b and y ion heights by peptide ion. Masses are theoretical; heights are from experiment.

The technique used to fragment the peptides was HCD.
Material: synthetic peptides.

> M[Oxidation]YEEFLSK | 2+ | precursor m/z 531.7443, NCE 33
x:147.11, abundance:53, ann:y1
x:234.14, abundance:100, ann:y2
x:311.11, abundance:16, ann:b2
x:347.23, abundance:36, ann:y3
x:440.15, abundance:15, ann:b3
x:458.23, abundance:1, ann:y7^2
x:494.30, abundance:36, ann:y4
x:569.19, abundance:6, ann:b4
x:623.34, abundance:44, ann:y5
x:716.26, abundance:3, ann:b5
x:752.38, abundance:75, ann:y6
x:915.45, abundance:33, ann:y7

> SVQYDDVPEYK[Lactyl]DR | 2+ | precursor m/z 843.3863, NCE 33
x:175.12, abundance:15, ann:y1
x:187.11, abundance:14, ann:b2
x:290.15, abundance:2, ann:y2
x:315.17, abundance:16, ann:b3
x:440.21, abundance:5, ann:y6^2
x:478.23, abundance:2, ann:b4
x:490.26, abundance:4, ann:y3
x:653.33, abundance:9, ann:y4
x:782.37, abundance:3, ann:y5
x:879.42, abundance:100, ann:y6
x:978.49, abundance:21, ann:y7
x:1093.52, abundance:15, ann:y8
x:1208.54, abundance:28, ann:y9
x:1371.61, abundance:29, ann:y10
x:1499.66, abundance:5, ann:y11

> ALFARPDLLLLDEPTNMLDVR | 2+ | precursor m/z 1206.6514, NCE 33
x:175.12, abundance:21, ann:y1
x:185.13, abundance:5, ann:b2
x:274.19, abundance:100, ann:y2
x:332.20, abundance:6, ann:b3
x:389.21, abundance:3, ann:y3
x:403.23, abundance:1, ann:b4
x:502.30, abundance:1, ann:y4
x:559.34, abundance:13, ann:b5
x:612.38, abundance:1, ann:b11^2
x:747.38, abundance:2, ann:y6
x:771.41, abundance:38, ann:b7
x:884.50, abundance:4, ann:b8
x:945.48, abundance:21, ann:y8
x:997.58, abundance:3, ann:b9
x:1074.52, abundance:37, ann:y9
x:1110.67, abundance:6, ann:b10
x:1114.59, abundance:1, ann:y19^2
x:1223.75, abundance:6, ann:b11
x:1302.64, abundance:5, ann:y11
x:1338.78, abundance:49, ann:b12
x:1415.72, abundance:4, ann:y12
x:1528.80, abundance:3, ann:y13
x:1641.89, abundance:15, ann:y14
x:1779.96, abundance:2, ann:b16
x:1853.97, abundance:9, ann:y16
x:1911.00, abundance:2, ann:b17

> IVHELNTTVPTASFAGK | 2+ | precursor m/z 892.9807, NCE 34
x:147.11, abundance:7, ann:y1
x:204.13, abundance:22, ann:y2
x:213.16, abundance:2, ann:b2
x:275.17, abundance:20, ann:y3
x:350.22, abundance:53, ann:b3
x:422.24, abundance:15, ann:y4
x:479.26, abundance:45, ann:b4
x:509.27, abundance:19, ann:y5
x:580.31, abundance:12, ann:y6
x:592.35, abundance:17, ann:b5
x:706.39, abundance:6, ann:b6
x:778.41, abundance:100, ann:y8
x:786.90, abundance:11, ann:y15^2
x:807.44, abundance:5, ann:b7
x:877.48, abundance:11, ann:y9
x:908.48, abundance:8, ann:b8
x:978.53, abundance:13, ann:y10
x:1007.55, abundance:10, ann:b9
x:1079.57, abundance:9, ann:y11
x:1193.62, abundance:18, ann:y12
x:1306.70, abundance:15, ann:y13
x:1435.74, abundance:9, ann:y14
x:1572.80, abundance:3, ann:y15

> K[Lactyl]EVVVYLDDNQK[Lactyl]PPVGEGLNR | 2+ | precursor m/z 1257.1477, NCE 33
x:175.12, abundance:9, ann:y1
x:330.17, abundance:20, ann:b2
x:402.25, abundance:3, ann:y3
x:429.23, abundance:39, ann:b3
x:459.27, abundance:10, ann:y4
x:528.30, abundance:18, ann:b4
x:627.37, abundance:7, ann:b5
x:645.33, abundance:17, ann:y6
x:790.43, abundance:4, ann:b6
x:841.45, abundance:10, ann:y8
x:938.51, abundance:100, ann:y9
x:1138.62, abundance:7, ann:y10
x:1380.72, abundance:11, ann:y12
x:1495.75, abundance:5, ann:y13
x:1610.78, abundance:8, ann:y14
x:1723.86, abundance:8, ann:y15
x:1886.92, abundance:12, ann:y16
x:1985.99, abundance:6, ann:y17

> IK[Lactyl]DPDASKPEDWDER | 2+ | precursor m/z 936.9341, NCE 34
x:175.12, abundance:20, ann:y1
x:304.16, abundance:74, ann:y2
x:314.21, abundance:22, ann:b2
x:419.19, abundance:3, ann:y3
x:429.23, abundance:32, ann:b3
x:605.27, abundance:35, ann:y4
x:616.78, abundance:8, ann:y10^2
x:674.29, abundance:4, ann:y11^2
x:712.35, abundance:7, ann:b6
x:720.29, abundance:7, ann:y5
x:722.82, abundance:44, ann:y12^2
x:780.33, abundance:6, ann:y13^2
x:799.38, abundance:6, ann:b7
x:880.39, abundance:6, ann:y14^2
x:946.39, abundance:100, ann:y7
x:1074.49, abundance:12, ann:y8
x:1161.52, abundance:23, ann:y9
x:1232.55, abundance:24, ann:y10
x:1347.58, abundance:6, ann:y11
x:1444.63, abundance:46, ann:y12
x:1559.66, abundance:13, ann:y13
x:1569.71, abundance:3, ann:b13

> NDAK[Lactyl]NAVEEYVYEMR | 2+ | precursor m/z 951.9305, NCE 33
x:175.12, abundance:20, ann:y1
x:230.08, abundance:58, ann:b2
x:301.11, abundance:44, ann:b3
x:306.16, abundance:45, ann:y2
x:435.20, abundance:18, ann:y3
x:501.23, abundance:17, ann:b4
x:598.27, abundance:37, ann:y4
x:615.27, abundance:5, ann:b5
x:686.31, abundance:19, ann:b6
x:697.33, abundance:19, ann:y5
x:860.40, abundance:35, ann:y6
x:989.44, abundance:41, ann:y7
x:1118.48, abundance:100, ann:y8
x:1217.55, abundance:81, ann:y9
x:1288.59, abundance:63, ann:y10
x:1402.63, abundance:99, ann:y11
x:1602.75, abundance:19, ann:y12
x:1673.78, abundance:3, ann:y13

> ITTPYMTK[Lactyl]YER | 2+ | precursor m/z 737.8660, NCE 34
x:175.12, abundance:24, ann:y1
x:215.14, abundance:7, ann:b2
x:304.16, abundance:4, ann:y2
x:413.24, abundance:1, ann:b4
x:467.22, abundance:7, ann:y3
x:531.75, abundance:1, ann:y7^2
x:580.28, abundance:27, ann:y8^2
x:630.80, abundance:5, ann:y9^2
x:650.81, abundance:2, ann:b10^2
x:667.34, abundance:10, ann:y4
x:768.39, abundance:35, ann:y5
x:899.43, abundance:56, ann:y6
x:1062.49, abundance:43, ann:y7
x:1159.55, abundance:100, ann:y8
x:1260.59, abundance:25, ann:y9
x:1361.64, abundance:9, ann:y10

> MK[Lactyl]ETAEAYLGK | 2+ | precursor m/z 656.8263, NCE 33
x:147.11, abundance:42, ann:y1
x:204.13, abundance:38, ann:y2
x:317.22, abundance:49, ann:y3
x:332.16, abundance:64, ann:b2
x:461.21, abundance:33, ann:b3
x:480.28, abundance:25, ann:y4
x:551.32, abundance:34, ann:y5
x:680.36, abundance:24, ann:y6
x:751.40, abundance:28, ann:y7
x:852.45, abundance:57, ann:y8
x:981.49, abundance:100, ann:y9

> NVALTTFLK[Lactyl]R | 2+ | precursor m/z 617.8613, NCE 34
x:175.12, abundance:36, ann:y1
x:214.12, abundance:54, ann:b2
x:285.16, abundance:41, ann:b3
x:375.24, abundance:10, ann:y2
x:398.24, abundance:2, ann:b4
x:488.32, abundance:11, ann:y3
x:511.31, abundance:2, ann:y8^2
x:635.39, abundance:19, ann:y4
x:736.44, abundance:26, ann:y5
x:837.48, abundance:65, ann:y6
x:950.57, abundance:46, ann:y7
x:1021.60, abundance:100, ann:y8

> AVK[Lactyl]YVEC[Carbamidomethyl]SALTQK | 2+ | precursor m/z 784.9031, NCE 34
x:147.11, abundance:29, ann:y1
x:171.11, abundance:16, ann:b2
x:275.17, abundance:19, ann:y2
x:371.23, abundance:100, ann:b3
x:376.22, abundance:47, ann:y3
x:489.30, abundance:25, ann:y4
x:534.29, abundance:13, ann:b4
x:560.34, abundance:14, ann:y5
x:633.36, abundance:8, ann:b5
x:647.37, abundance:22, ann:y6
x:699.85, abundance:3, ann:y11^2

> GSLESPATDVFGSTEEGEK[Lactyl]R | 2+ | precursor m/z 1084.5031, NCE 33
x:175.12, abundance:20, ann:y1
x:258.14, abundance:9, ann:b3
x:375.24, abundance:27, ann:y2
x:387.19, abundance:5, ann:b4
x:474.22, abundance:7, ann:b5
x:561.30, abundance:20, ann:y4
x:690.34, abundance:16, ann:y5
x:819.38, abundance:7, ann:y6
x:847.90, abundance:14, ann:y15^2
x:891.41, abundance:5, ann:y16^2
x:920.43, abundance:14, ann:y7
x:1007.46, abundance:16, ann:y8
x:1064.49, abundance:77, ann:y9
x:1211.55, abundance:100, ann:y10
x:1310.62, abundance:40, ann:y11
x:1425.65, abundance:29, ann:y12
x:1526.70, abundance:29, ann:y13
x:1597.73, abundance:15, ann:y14
x:1694.79, abundance:75, ann:y15
x:1781.82, abundance:21, ann:y16